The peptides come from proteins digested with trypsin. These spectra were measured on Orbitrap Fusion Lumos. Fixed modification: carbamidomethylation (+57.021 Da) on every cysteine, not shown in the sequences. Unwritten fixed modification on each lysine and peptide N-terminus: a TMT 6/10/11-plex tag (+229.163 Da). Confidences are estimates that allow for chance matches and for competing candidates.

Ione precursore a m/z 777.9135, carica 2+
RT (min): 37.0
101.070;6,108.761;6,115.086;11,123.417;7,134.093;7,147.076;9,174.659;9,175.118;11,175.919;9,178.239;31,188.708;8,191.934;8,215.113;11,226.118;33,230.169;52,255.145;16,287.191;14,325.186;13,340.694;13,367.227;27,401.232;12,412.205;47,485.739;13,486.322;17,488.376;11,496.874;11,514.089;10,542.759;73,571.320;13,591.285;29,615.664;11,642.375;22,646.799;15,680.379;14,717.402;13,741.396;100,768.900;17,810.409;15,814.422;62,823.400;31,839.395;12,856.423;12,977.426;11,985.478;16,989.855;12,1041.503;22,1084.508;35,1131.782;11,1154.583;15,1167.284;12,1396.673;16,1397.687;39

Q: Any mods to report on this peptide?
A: Yes. The peptide carries the following: deamidation on N7.

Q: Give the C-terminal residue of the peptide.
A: Arginine [R].

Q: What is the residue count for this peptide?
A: 14 residues in total.

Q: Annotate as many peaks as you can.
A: 101.07 immonium Q, 175.12 y(1), 230.17 cleaved tag, 255.15 y(2)-NH3, 287.19 b(1), 401.23 b(2), 486.32 a(3), 642.38 b(5), 741.40 y(7), 768.90 p-H2O^2+, 814.42 b(7), 839.40 y(8)-NH3, 856.42 y(8), 985.48 b(9), 1041.50 y(11), 1154.58 y(12)

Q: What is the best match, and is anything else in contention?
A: {"GNLGAGN[+0.9840]GNLQGPR": "99%"}

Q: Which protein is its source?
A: Matrin 3 (MATR3, A0ABI7ZM62), residues 374 to 387.